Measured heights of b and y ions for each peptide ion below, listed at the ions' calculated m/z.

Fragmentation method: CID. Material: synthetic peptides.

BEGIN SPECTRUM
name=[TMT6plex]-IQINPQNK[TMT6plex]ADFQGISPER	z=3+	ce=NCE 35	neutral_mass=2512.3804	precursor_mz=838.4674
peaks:
343.25(100) [b1]
401.21(30) [y3]
471.31(150) [b2]
488.25(70) [y4]
584.40(110) [b3]
601.33(20) [y5]
658.35(90) [y6]
697.93(100) [b8 2+]
698.44(280) [b4]
733.45(110) [b9 2+]
738.90(70) [y11 2+]
786.41(80) [y7]
790.96(1000) [b10 2+]
795.49(80) [b5]
859.95(20) [y13 2+]
864.50(60) [b11 2+]
908.48(360) [y14 2+]
923.55(30) [b6]
928.53(110) [b12 2+]
933.48(600) [y8]
957.04(140) [b13 2+]
965.50(200) [y15 2+]
1013.58(210) [b14 2+]
1022.04(150) [y16 2+]
1037.59(30) [b7]
1048.51(160) [y9]
1057.09(140) [b15 2+]
1086.07(190) [y17 2+]
1119.54(70) [y10]
1170.14(190) [b17 2+]
1476.80(10) [y11]
1590.84(20) [y12]
1815.96(10) [y14]
END SPECTRUM

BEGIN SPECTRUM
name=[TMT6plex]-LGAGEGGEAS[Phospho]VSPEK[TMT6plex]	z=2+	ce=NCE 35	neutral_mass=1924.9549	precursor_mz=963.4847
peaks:
343.25(130) [b1]
376.28(770) [y1]
400.28(150) [b2]
471.31(80) [b3]
505.32(100) [y2]
513.76(70) [y7 2+]
528.33(130) [b4]
578.28(60) [y8 2+]
602.37(730) [y3]
606.79(60) [y9 2+]
635.30(50) [y10 2+]
657.38(480) [b5]
689.40(640) [y4]
699.82(120) [y11 2+]
714.40(210) [b6]
728.33(160) [y12 2+]
763.85(210) [y13 2+]
771.42(170) [b7]
788.47(360) [y5]
792.36(190) [y14 2+]
900.46(1000) [b8]
955.47(60) [y6]
971.50(160) [b9]
1026.51(170) [y7]
1138.50(70) [b10]
1155.55(60) [y8]
1212.57(100) [y9]
1237.57(30) [b11]
1269.59(150) [y10]
1324.60(50) [b12]
1398.64(40) [y11]
1421.65(60) [b13]
1455.66(30) [y12]
1526.69(30) [y13]
1550.69(170) [b14]
1583.72(70) [y14]
END SPECTRUM

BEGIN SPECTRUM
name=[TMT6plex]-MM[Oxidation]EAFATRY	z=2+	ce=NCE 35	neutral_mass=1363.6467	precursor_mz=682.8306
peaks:
338.18(30) [y2]
439.23(70) [y3]
502.73(140) [y8 2+]
508.25(60) [b2]
510.27(90) [y4]
592.29(1000) [b8 2+]
637.29(440) [b3]
657.34(110) [y5]
708.33(140) [b4]
728.37(580) [y6]
855.39(160) [b5]
857.42(140) [y7]
926.43(200) [b6]
1027.48(100) [b7]
END SPECTRUM

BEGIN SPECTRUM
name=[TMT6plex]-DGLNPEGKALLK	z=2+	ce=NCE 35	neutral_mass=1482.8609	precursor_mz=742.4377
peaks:
260.20(20) [y2]
428.27(10) [y8 2+]
520.78(10) [b8 2+]
556.30(1000) [b9 2+]
570.34(20) [y11 2+]
612.84(420) [b10 2+]
669.38(450) [b11 2+]
1111.59(60) [b9]
1224.68(60) [b10]
1337.76(70) [b11]
END SPECTRUM

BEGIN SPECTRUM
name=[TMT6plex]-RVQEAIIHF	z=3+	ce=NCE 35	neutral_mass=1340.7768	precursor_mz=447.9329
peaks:
166.09(40) [y1]
303.15(60) [y2]
365.20(40) [y6 2+]
371.72(10) [b4 2+]
407.24(40) [b5 2+]
416.23(20) [y3]
429.23(20) [y7 2+]
463.78(270) [b6 2+]
520.33(1000) [b7 2+]
529.31(10) [y4]
588.86(120) [b8 2+]
926.56(30) [b6]
1039.65(20) [b7]
END SPECTRUM

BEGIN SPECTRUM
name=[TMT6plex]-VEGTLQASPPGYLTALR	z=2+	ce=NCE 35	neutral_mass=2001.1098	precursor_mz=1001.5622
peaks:
288.20(13) [y2]
329.24(103) [b1]
359.24(19) [y3]
458.28(250) [b2]
460.29(32) [y4]
515.30(103) [b3]
573.37(51) [y5]
616.35(282) [b4]
729.43(346) [b5]
736.44(26) [y6]
793.46(45) [y7]
857.49(641) [b6]
890.51(115) [y8]
928.53(596) [b7]
987.56(1000) [y9]
1015.56(570) [b8]
1074.59(532) [y10]
1112.61(26) [b9]
1145.63(449) [y11]
1266.69(13) [b11]
1273.69(359) [y12]
1386.77(205) [y13]
1429.75(45) [b12]
1487.82(83) [y14]
1542.84(45) [b13]
1544.84(321) [y15]
1643.88(26) [b14]
1673.89(212) [y16]
1714.92(32) [b15]
1828.01(83) [b16]
END SPECTRUM